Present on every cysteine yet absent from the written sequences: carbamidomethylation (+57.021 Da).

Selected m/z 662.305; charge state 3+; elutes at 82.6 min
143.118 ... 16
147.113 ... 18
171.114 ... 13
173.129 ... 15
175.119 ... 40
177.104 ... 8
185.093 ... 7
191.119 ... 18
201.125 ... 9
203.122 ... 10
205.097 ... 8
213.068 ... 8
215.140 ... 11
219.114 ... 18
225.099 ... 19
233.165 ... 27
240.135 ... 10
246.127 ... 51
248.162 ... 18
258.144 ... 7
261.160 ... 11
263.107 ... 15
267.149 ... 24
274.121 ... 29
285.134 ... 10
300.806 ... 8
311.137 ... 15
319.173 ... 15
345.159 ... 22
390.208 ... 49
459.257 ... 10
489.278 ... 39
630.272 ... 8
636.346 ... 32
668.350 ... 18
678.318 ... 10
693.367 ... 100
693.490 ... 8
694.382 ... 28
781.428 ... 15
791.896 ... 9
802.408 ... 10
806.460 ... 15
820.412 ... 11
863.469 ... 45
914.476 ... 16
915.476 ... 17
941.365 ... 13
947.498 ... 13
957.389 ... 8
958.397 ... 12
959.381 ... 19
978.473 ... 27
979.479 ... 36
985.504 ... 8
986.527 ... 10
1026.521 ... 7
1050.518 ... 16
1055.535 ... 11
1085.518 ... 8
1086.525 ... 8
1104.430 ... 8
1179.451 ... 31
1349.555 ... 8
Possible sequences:
  MVEHSQCSYGLGFVASGR - 99%
Formula: C84H129N25O27S2
Monoisotopic mass: 1983.8931 Da
Share of listed intensity explained: 39%
Backbone bonds with an ion: 9 of 17
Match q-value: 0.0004
Order not shown by the fragments: M1-S8, S16-G17
Fragment assignments:
143.118 ... 16 (unknown)
147.113 ... 18 (unknown)
171.114 ... 13 (unknown)
173.129 ... 15 (unknown)
175.119 ... 40 (y1)
177.104 ... 8 (unknown)
185.093 ... 7 (unknown)
191.119 ... 18 (unknown)
201.125 ... 9 (unknown)
203.122 ... 10 (a2)
205.097 ... 8 (unknown)
213.068 ... 8 (unknown)
215.140 ... 11 (unknown)
219.114 ... 18 (unknown)
225.099 ... 19 (unknown)
233.165 ... 27 (unknown)
240.135 ... 10 (int(VAS-H2O))
246.127 ... 51 (unknown)
248.162 ... 18 (unknown)
258.144 ... 7 (int(VAS))
261.160 ... 11 (unknown)
263.107 ... 15 (unknown)
267.149 ... 24 (unknown)
274.121 ... 29 (unknown)
285.134 ... 10 (unknown)
300.806 ... 8 (unknown)
311.137 ... 15 (unknown)
319.173 ... 15 (y3)
345.159 ... 22 (unknown)
390.208 ... 49 (y4)
459.257 ... 10 (unknown)
489.278 ... 39 (y5)
630.272 ... 8 (unknown)
636.346 ... 32 (y6)
668.350 ... 18 (unknown)
678.318 ... 10 (unknown)
693.367 ... 100 (y7)
693.490 ... 8 (unknown)
694.382 ... 28 (unknown)
781.428 ... 15 (unknown)
791.896 ... 9 (unknown)
802.408 ... 10 (unknown)
806.460 ... 15 (y8)
820.412 ... 11 (unknown)
863.469 ... 45 (y9)
914.476 ... 16 (unknown)
915.476 ... 17 (unknown)
941.365 ... 13 (b8-H2O)
947.498 ... 13 (unknown)
957.389 ... 8 (unknown)
958.397 ... 12 (unknown)
959.381 ... 19 (b8)
978.473 ... 27 (unknown)
979.479 ... 36 (unknown)
985.504 ... 8 (unknown)
986.527 ... 10 (unknown)
1026.521 ... 7 (y10)
1050.518 ... 16 (unknown)
1055.535 ... 11 (unknown)
1085.518 ... 8 (unknown)
1086.525 ... 8 (unknown)
1104.430 ... 8 (b9-H2O)
1179.451 ... 31 (b10)
1349.555 ... 8 (b12)

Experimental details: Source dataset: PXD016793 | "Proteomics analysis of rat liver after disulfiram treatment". Origin (species): Rattus norvegicus. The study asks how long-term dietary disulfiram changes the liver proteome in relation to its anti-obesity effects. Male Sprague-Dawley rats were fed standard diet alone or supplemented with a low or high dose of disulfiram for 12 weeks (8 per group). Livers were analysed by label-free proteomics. Conditions of this sample: strain: Sprague-Dawley; material: liver; treatment: none (standard diet alone); dose: 0 mg/kg body weight; medium: standard diet; time: 12 weeks. Peptides were generated by digestion with trypsin. Mass spectrometer: Q Exactive. Fragmentation method: HCD.